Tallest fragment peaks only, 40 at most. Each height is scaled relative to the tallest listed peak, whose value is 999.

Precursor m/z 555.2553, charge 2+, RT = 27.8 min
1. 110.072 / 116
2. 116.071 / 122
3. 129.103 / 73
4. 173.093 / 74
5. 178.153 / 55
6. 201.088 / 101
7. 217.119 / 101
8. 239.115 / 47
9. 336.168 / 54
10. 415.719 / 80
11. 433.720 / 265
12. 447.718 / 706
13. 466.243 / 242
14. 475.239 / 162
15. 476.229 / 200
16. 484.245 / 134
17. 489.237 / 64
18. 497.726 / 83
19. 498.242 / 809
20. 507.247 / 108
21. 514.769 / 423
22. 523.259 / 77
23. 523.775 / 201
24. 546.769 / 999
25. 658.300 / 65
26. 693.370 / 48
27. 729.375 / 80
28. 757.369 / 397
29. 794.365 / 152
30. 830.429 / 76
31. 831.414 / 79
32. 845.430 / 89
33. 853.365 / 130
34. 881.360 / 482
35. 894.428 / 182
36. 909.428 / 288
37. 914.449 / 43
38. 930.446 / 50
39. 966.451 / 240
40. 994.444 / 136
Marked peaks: 110.072 is Imm-H | 116.071 is y1 | 173.093 is a2 | 201.088 is b2 | 497.726 is b9^2+ | 523.259 is parent-CH4SO^2+ | 845.430 is y8-CH4SO | 853.365 is a8 | 881.360 is b8 | 909.428 is y8 | 930.446 is b9-CH4SO | 966.451 is a9 | 994.444 is b9
Hits:
  AESM[Oxidation]ATHHLP	90%
PTMs: oxidation on M4
Chemical formula: C46H72N14O16S
Calculated mass: 1108.4971 Da
Protein match: MAP3K12-binding inhibitory protein 1 (MBIP, Q9NS73)
Species: Homo sapiens
Observed mass: 1108.496 Da

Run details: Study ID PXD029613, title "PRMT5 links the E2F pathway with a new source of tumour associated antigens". Material from Homo sapiens was analysed. Immunopeptidomics of HLA class I peptides from HCT116 colon cancer cells treated with the PRMT5 inhibitor T1-44 or DMSO vehicle. The aim is to find retained-intron-derived peptides presented on MHC class I after PRMT5 inhibition. Recorded for this sample: strain: HCT116; material: colon cancer cells. Digestion protocol: none (no protease). MS used: Orbitrap Fusion Lumos.